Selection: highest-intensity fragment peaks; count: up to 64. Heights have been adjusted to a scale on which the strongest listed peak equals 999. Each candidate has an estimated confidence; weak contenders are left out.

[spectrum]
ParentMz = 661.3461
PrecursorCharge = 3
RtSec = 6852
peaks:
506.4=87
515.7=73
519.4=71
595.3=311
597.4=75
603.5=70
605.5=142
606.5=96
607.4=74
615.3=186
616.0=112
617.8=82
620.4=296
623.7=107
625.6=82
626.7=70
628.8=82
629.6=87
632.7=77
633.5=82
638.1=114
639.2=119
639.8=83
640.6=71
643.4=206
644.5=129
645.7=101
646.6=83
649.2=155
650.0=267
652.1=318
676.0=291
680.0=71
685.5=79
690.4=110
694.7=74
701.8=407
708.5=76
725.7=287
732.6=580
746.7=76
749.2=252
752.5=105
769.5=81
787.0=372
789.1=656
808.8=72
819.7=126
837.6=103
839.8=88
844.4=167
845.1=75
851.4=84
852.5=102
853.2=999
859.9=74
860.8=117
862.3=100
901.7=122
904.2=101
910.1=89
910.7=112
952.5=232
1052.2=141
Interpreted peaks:
  853.2 y14(2+)
  789.1 y13(2+)
  732.6 y12(2+)
  595.3 y5
  676.0 y11(2+)
  952.5 y8
  901.7 b7
  638.1 b10(2+)
  837.6 y7
  685.5 b11-H2O(2+)
  708.5 y6
  694.7 b11(2+)
  519.4 b4
Best hit: YNQLLRIEDELFETAK
Certainty: 99%
Formula: C89H140N22O29; Monoisotopic mass: 1981.0157 Da; Matched intensity: 36%; Cleavages seen: 9 of 15; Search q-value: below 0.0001; From protein: Enolase (eno, A6QF85); Residues: 407-422

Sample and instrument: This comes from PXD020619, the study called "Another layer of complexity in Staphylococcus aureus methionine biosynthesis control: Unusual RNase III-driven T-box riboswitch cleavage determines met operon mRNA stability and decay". The specimen is from Staphylococcus aureus subsp. aureus str. Newman. Sample details: strain: Newman; material: cells; medium: chemically defined medium without methionine; treatment: methionine addition after methionine deprivation; dose: 10 mM methionine; time: 60 min after methionine addition; method: Orbitrap Elite, label-free. Proteolytic enzyme: trypsin. Precursors were fragmented using CID. Fragment m/z values are accurate only to about 0.5.